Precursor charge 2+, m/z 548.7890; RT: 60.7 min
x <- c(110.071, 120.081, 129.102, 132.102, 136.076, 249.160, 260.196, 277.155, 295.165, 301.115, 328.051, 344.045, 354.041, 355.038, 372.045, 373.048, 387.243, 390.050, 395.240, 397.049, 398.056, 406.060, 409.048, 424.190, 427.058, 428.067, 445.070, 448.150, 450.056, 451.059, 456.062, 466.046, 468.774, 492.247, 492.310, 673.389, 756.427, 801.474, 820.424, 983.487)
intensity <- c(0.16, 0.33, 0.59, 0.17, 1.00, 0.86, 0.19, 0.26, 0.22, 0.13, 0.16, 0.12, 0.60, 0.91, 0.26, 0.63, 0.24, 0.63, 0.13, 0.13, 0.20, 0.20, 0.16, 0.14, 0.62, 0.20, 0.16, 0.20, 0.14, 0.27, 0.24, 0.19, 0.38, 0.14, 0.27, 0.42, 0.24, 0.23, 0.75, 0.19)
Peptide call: LYM(ox)ANDLKL
Match confidence: firm
Modified residues: oxidation on M3 | Chemical formula: C49H81N11O15S | Bond coverage: 5 of 8 | Protein match: Glutathione S-transferase kappa 1 (GSTK1, Q9Y2Q3) | Position in protein: 64-72 | Taxon: Homo sapiens | Precursor neutral mass: 1095.563 Da
Annotated peaks:
132.102 y1
136.076 immonium Y
249.160 a2
260.196 y2
277.155 b2
301.115 internal-AND
424.190 b3
448.150 internal-M(ox)AND
492.247 y8(2+)
673.389 y6
756.427 y7-CH4SO
820.424 y7
983.487 y8

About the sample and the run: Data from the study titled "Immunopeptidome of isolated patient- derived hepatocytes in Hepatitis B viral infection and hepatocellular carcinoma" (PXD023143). The sample comes from Homo sapiens. The sample: extract: HLA-I bound peptides (immunoprecipitation). Data were acquired on peptides that had not been treated with a protease. How were the spectra acquired? On Orbitrap Fusion Lumos, using HCD.